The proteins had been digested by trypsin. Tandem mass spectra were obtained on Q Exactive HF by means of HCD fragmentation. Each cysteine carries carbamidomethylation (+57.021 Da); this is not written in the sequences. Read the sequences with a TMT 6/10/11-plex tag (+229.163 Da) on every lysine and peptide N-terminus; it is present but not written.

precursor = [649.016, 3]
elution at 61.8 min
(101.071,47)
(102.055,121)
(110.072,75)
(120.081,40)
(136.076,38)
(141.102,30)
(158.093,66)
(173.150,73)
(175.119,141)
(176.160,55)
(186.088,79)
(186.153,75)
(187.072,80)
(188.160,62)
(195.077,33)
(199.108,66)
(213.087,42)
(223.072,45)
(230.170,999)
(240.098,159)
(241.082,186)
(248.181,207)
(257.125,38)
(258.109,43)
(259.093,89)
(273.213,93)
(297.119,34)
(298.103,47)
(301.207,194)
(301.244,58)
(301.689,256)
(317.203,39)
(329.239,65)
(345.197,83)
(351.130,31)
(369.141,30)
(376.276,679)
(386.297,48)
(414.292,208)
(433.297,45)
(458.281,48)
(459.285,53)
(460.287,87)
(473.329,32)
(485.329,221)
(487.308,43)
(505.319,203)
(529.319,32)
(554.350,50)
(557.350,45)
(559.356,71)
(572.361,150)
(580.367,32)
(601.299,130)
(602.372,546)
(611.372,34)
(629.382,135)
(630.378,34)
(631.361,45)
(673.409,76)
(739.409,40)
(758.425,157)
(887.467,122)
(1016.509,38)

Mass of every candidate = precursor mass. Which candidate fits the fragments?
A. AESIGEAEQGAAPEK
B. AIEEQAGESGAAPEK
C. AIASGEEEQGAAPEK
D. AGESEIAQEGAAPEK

Result: C, AIASGEEEQGAAPEK.

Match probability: 0.99
Fragment ions: 376.276 (y1); 505.319 (y2); 602.372 (y3); 301.689 (y3++); 673.409 (y4); 301.207 (b1); 414.292 (b2); 485.329 (b3); 572.361 (b4); 629.382 (b5); 758.425 (b6); 887.467 (b7); 1016.509 (b8); 487.308 (y2-H2O); 554.350 (b4-H2O); 611.372 (b5-H2O); 273.213 (a1); 386.297 (a2); 158.093 (QG-CO internal); 186.088 (QG internal); 187.072 (GE internal); 240.098 (EQ-H2O internal); 241.082 (EE-H2O internal); 257.125 (QGA internal); 258.109 (EQ internal); 259.093 (EE internal); 101.071 (Q immonium); 102.055 (E immonium); 230.170 (cleaved tag)